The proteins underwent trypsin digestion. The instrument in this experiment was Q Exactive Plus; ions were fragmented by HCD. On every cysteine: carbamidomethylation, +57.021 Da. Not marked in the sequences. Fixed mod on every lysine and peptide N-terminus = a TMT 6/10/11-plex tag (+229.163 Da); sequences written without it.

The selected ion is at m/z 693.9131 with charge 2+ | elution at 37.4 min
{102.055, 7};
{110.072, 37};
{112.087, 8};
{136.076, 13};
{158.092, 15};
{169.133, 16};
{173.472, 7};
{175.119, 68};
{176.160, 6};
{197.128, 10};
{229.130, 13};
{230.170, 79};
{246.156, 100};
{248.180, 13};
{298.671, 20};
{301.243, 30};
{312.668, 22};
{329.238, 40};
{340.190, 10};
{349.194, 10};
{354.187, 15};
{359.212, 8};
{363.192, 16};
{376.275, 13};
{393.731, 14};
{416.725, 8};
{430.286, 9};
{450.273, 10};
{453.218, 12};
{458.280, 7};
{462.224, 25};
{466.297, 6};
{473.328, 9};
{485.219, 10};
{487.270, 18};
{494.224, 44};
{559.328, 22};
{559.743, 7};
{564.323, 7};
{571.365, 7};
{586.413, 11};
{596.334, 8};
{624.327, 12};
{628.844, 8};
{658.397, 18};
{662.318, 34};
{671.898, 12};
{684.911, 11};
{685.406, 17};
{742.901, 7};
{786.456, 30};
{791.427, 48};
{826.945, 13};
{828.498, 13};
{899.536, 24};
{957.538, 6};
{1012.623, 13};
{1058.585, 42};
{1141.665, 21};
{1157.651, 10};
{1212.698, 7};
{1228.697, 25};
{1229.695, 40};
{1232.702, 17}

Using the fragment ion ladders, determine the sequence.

Precursor (2+) at m/z 693.9131: neutral mass 1385.812 Da.

Reading the y ions from the C-terminus, with water plus a proton (19.018) as the start:
y1 175.119: +156.101 = R
y2 246.156: +71.037 = A
y ion 828.498: +582.342 = a gap, not read here
y ion 957.538: +129.040 = E
y ion 1058.585: +101.047 = T
Step from the last y ion to MH+: 328.23 = V with the terminal +229.16

b series, N-terminal end first, starting from the mass of a proton (1.007):
b1 329.238: +328.231 = V with the terminal +229.16
b2 430.286: +101.048 = T
b3 559.328: +129.042 = E
b4 658.397: +99.069 = V
b5 786.456: +128.059 = Q
b6 899.536: +113.080 = L/I
b7 1012.623: +113.087 = L/I
b8 1141.665: +129.042 = E
b9 1212.698: +71.033 = A
Last b ion to whole peptide (MH+, less water): 156.11 = R

Spectrum assigned to VTEVQLLEAR (calc. 1385.808 Da). The ladders do not distinguish L from I.

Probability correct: 0.99
Fragment matches:
y2: 246.16
tag ion: 230.17
y1: 175.12
y9: 1058.59
b1: 329.24
a1: 301.24
b5: 786.46
b6: 899.54
b3: 559.33
b8: 1141.67
b4: 658.40
y1-NH3: 158.09
b7: 1012.62
y2-NH3: 229.13
y7: 828.50
precursor-H2O^2+: 684.91
b2: 430.29
Imm-R-NH3: 112.09
Imm-E: 102.06
b9: 1212.70
y8: 957.54